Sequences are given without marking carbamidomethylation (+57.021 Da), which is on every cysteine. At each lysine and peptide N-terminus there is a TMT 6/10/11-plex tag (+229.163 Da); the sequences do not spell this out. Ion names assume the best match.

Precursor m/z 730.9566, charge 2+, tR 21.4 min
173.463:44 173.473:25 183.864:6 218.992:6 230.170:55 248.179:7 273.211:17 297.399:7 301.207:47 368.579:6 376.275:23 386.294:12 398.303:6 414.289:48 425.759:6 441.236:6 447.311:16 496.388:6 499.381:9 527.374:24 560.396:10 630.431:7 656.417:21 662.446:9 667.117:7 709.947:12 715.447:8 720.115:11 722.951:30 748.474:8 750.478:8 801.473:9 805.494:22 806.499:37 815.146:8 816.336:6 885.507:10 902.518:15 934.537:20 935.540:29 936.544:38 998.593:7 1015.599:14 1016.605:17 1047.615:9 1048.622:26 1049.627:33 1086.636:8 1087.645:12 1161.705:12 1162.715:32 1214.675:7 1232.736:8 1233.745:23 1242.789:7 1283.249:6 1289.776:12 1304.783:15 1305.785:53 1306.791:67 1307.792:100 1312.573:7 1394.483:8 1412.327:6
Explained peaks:
y1: 376.28
y2: 447.31
y3: 560.40
y5: 748.47
y6: 805.49
y7: 934.54
y8: 1047.62
b1: 301.21
b2: 414.29
b3: 527.37
b4: 656.42
a1: 273.21
a2: 386.29
a3: 499.38
cleaved tag: 230.17
Interpretation: ALIEGSTLAK
Conf.: secure
Modifications: only the fixed ones
Chemical formula: C60[13C]8H119N13[15N]2O19
Calculated mass: 1459.9016 Da
Precursor mass error: -2.0 ppm
Bonds covered: 8 of 9
Species: Chaetomium thermophilum
Observed mass: 1459.899 Da
Residues the ladder does not order: S6-T7

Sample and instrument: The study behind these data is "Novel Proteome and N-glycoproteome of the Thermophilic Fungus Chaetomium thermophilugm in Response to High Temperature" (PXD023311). Species sampled: Thermochaetoides thermophila. The sample: strain: CGMCC 3.17990; material: mycelium; medium: CCM medium; time: 3 days growth; temperature: 30, 50 and 55 °C mixed in one TMT set; fraction: 12. The proteins were cleaved with trypsin. Tandem mass spectra were obtained on Q Exactive Plus by means of HCD fragmentation.